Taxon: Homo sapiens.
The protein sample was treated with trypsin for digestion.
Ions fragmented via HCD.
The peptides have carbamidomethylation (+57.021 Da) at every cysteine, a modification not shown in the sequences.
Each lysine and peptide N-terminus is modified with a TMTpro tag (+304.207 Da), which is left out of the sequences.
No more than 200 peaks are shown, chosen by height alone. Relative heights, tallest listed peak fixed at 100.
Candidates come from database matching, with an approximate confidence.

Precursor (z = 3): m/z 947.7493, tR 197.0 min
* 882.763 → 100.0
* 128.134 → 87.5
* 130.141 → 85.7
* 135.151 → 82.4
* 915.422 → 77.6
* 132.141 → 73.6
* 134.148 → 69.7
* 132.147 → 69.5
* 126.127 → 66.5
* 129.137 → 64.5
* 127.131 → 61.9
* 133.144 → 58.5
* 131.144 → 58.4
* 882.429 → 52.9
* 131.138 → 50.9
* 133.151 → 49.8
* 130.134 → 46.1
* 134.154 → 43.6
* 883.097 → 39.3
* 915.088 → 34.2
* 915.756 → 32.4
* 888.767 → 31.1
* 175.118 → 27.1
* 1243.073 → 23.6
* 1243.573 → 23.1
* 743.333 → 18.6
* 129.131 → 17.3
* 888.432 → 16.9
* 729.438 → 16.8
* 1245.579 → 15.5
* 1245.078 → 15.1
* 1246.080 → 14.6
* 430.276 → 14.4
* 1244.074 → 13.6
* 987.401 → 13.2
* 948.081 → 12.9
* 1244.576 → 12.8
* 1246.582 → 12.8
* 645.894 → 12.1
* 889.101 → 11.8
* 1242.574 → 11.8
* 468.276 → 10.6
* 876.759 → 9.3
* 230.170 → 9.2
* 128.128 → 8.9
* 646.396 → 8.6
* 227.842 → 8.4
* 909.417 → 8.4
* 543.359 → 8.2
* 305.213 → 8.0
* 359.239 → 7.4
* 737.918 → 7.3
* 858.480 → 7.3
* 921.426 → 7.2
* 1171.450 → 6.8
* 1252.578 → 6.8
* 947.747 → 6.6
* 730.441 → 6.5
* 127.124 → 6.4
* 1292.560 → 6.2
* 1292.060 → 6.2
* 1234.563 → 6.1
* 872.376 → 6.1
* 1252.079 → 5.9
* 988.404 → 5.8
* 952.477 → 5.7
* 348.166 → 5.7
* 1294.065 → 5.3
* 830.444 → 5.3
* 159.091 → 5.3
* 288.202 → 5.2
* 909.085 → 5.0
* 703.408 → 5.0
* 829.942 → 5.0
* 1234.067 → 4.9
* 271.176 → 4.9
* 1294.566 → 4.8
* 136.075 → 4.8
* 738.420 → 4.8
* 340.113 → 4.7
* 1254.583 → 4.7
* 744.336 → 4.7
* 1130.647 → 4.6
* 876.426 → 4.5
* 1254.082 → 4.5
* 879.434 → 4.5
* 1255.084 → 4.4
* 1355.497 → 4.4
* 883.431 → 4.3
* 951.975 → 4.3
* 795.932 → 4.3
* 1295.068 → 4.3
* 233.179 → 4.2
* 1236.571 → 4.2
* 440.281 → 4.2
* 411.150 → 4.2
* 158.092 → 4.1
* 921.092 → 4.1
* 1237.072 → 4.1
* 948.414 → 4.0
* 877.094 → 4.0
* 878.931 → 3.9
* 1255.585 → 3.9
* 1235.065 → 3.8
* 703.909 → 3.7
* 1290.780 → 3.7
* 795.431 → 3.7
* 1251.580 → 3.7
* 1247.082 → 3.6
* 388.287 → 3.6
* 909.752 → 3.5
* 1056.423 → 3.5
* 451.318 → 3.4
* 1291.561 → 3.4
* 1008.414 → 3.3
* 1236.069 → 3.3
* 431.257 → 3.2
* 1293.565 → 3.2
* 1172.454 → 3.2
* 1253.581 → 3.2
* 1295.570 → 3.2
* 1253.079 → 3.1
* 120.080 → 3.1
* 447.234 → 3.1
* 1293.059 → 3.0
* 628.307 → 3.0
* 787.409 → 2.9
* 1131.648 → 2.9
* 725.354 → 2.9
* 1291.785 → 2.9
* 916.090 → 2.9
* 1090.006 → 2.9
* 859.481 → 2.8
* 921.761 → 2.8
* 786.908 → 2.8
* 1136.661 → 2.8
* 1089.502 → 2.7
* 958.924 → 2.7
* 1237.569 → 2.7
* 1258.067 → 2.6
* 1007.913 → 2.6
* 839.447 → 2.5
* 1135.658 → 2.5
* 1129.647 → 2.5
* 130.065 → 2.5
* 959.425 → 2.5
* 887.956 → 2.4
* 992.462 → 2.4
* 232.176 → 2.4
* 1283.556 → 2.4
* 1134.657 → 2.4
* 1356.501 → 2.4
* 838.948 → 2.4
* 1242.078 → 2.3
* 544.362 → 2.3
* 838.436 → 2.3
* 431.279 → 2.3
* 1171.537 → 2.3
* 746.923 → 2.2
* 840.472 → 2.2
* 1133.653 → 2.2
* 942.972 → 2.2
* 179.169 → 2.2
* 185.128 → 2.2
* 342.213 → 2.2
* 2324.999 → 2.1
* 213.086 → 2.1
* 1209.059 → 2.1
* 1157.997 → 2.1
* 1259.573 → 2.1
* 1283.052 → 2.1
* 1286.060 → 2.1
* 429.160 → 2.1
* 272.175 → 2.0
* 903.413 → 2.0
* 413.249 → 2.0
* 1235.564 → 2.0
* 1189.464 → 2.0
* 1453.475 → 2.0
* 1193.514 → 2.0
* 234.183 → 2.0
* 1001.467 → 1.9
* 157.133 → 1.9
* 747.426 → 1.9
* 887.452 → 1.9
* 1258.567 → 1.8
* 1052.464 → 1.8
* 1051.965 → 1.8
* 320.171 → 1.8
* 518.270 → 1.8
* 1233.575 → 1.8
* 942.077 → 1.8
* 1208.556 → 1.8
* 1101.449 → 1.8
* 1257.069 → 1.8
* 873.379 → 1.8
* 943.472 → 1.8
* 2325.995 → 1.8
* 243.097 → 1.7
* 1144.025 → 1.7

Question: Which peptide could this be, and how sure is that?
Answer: YCDEDS[Phospho]DS[Phospho]DKEWIAALR (99%)

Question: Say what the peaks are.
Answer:
m/z 175.12: y1
m/z 288.20: y2
m/z 359.24: y3
m/z 430.28: y4
m/z 543.36: y5
m/z 729.44: y6
m/z 858.48: y7
m/z 1290.78: y8
m/z 645.89: y8(2+)
m/z 703.41: y9(2+)
m/z 786.91: y10(2+)
m/z 468.28: b1
m/z 628.31: b2
m/z 743.33: b3
m/z 872.38: b4
m/z 987.40: b5
m/z 158.09: y1-NH3
m/z 271.18: y2-NH3
m/z 342.21: y3-NH3
m/z 413.25: y4-NH3
m/z 840.47: y7-H2O
m/z 737.92: y10-H3PO4(2+)
m/z 795.43: y11-H3PO4(2+)
m/z 878.93: y12-H3PO4(2+)
m/z 1056.42: b6-H3PO4
m/z 1171.45: b7-H3PO4
m/z 1453.48: b9-H3PO4
m/z 1007.91: b11-H3PO4(2+)
m/z 440.28: a1
m/z 915.09: parent-H3PO4(3+)
m/z 942.08: parent-NH3(3+)
m/z 947.75: parent(3+)
m/z 136.08: Y immonium
m/z 159.09: W immonium
m/z 305.21: tag ion
m/z 126.13: reporter
m/z 127.12: reporter
m/z 127.13: reporter
m/z 128.13: reporter
m/z 128.13: reporter
m/z 129.13: reporter
m/z 129.14: reporter
m/z 130.13: reporter
m/z 130.14: reporter
m/z 131.14: reporter
m/z 131.14: reporter
m/z 132.14: reporter
m/z 132.15: reporter
m/z 133.14: reporter
m/z 133.15: reporter
m/z 134.15: reporter
m/z 134.15: reporter
m/z 135.15: reporter
m/z 431.28: y4 M+1
m/z 544.36: y5 M+1
m/z 646.40: y8(2+) M+1
m/z 703.91: y9(2+) M+1
m/z 730.44: y6 M+1
m/z 738.42: y10-H3PO4(2+) M+1
m/z 744.34: b3 M+1
m/z 787.41: y10(2+) M+1
m/z 795.93: y11-H3PO4(2+) M+1
m/z 859.48: y7 M+1
m/z 873.38: b4 M+1
m/z 879.43: y12-H3PO4(2+) M+1
m/z 915.42: parent-H3PO4(3+) M+1
m/z 915.76: parent-H3PO4(3+) M+2
m/z 916.09: parent-H3PO4(3+) M+3
m/z 948.08: parent(3+) M+1
m/z 948.41: parent(3+) M+2
m/z 988.40: b5 M+1
m/z 1008.41: b11-H3PO4(2+) M+1
m/z 1172.45: b7-H3PO4 M+1
m/z 1291.79: y8 M+1

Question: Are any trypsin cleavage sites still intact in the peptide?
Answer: 1 altogether: after K10.